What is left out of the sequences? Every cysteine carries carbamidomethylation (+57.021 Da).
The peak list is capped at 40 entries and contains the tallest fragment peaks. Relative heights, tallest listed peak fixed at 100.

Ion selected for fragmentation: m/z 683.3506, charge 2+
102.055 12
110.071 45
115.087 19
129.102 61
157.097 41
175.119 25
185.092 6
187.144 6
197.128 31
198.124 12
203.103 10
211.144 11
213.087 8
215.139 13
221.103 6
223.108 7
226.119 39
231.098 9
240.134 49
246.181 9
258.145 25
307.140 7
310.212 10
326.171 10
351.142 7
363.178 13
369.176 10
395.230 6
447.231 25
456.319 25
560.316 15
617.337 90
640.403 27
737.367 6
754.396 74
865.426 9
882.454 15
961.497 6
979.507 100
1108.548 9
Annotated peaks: 175.119 y1 | 447.231 y4 | 560.316 y5 | 617.337 y6 | 754.396 y7 | 882.454 y8 | 979.507 y9 | 1108.548 y10 | 157.097 b1 | 258.145 b2 | 737.367 y7-NH3 | 865.426 y8-NH3 | 961.497 y9-H2O | 240.134 b2-H2O | 369.176 b3-H2O | 129.102 a1 | 198.124 internal PQ-CO | 203.103 internal TE-CO | 213.087 internal TE-H2O | 226.119 internal PQ | 231.098 internal TE | 363.178 internal PQH | 102.055 immonium E | 110.071 immonium H
Suggested sequence: [+43.0058]-LTEPQHGLGSQR 99%
Mass error: +5.1 ppm
Share of listed intensity explained: 78%
Protein match: Stromal interaction molecule 1 (STIM1, Q13586)
Species: Homo sapiens
Measured neutral mass: 1364.687 Da

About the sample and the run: organism=Homo sapiens. Recorded for this sample: clinical group: histologically normal; time: adult; material: platelets; extract: basic reversed-phase peptide fractionation; method: basic reversed-phase fractionation, LTQ Orbitrap Velos; fraction: 18. Enzyme: trypsin. The data were collected using HCD fragmentation.